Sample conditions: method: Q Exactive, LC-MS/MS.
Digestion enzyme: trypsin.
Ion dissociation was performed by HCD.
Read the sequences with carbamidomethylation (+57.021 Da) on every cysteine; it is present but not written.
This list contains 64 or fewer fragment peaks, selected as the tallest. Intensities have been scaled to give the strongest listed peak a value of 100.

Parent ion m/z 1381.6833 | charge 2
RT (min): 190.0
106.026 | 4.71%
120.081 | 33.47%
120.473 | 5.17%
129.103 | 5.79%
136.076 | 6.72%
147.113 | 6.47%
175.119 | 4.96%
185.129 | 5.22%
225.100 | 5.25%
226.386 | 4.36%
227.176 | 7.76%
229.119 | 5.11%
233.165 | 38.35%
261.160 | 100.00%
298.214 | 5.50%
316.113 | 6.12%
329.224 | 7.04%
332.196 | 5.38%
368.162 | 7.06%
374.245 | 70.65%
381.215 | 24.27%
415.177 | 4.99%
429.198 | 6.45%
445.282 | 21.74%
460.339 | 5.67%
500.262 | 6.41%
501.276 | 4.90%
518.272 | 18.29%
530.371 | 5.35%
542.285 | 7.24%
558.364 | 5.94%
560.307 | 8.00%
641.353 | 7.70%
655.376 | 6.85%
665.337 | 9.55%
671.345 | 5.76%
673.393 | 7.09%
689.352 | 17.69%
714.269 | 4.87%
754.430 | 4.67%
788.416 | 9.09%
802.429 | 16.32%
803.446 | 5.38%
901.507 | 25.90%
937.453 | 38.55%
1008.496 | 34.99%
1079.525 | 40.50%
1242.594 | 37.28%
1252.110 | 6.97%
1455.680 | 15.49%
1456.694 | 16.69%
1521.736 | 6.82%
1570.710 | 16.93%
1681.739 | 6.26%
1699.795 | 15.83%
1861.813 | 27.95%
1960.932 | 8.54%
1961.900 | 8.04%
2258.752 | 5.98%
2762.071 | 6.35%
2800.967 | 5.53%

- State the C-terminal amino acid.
  The residue is lysine (K).

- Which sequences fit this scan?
  LFLLADEVYQDNVYAAGSQFHSFK
Confidence: 98%

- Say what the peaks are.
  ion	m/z
b2+	261.16
b3+	374.25
y10+	1079.53
y8+	937.45
a2+	233.17
y11+	1242.59
y9+	1008.50
F immonium	120.08
b8+	901.51
y3+	381.22
int. FLLA	445.28
y4+	518.27
y14+	1570.71
y13+ M+1	1456.69
b7+	802.43
y13+	1455.68
y5+	665.34
y17+	1960.93
int. LL	227.18
b6+	673.39
b6-H2O+	655.38
Y immonium	136.08
y1+	147.11
int. LADE	429.20
y4-H2O+	500.26
y15-NH3+	1681.74
int. ADE	316.11
b5+	558.36
y1-H2O+	129.10
y12++	671.35
int. LLA	298.21
a5+	530.37
int. HS	225.10
int. LA	185.13
int. EV	229.12

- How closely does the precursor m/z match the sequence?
  A theoretical m/z of 1381.6767 puts the error at +4.8 ppm.

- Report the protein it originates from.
  Alanine aminotransferase 1 (GPT, P24298), residues 267 to 290.

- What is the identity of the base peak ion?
  The m/z 261.160 peak is b2+, meaning the first 2 residues (LF), charge 1+.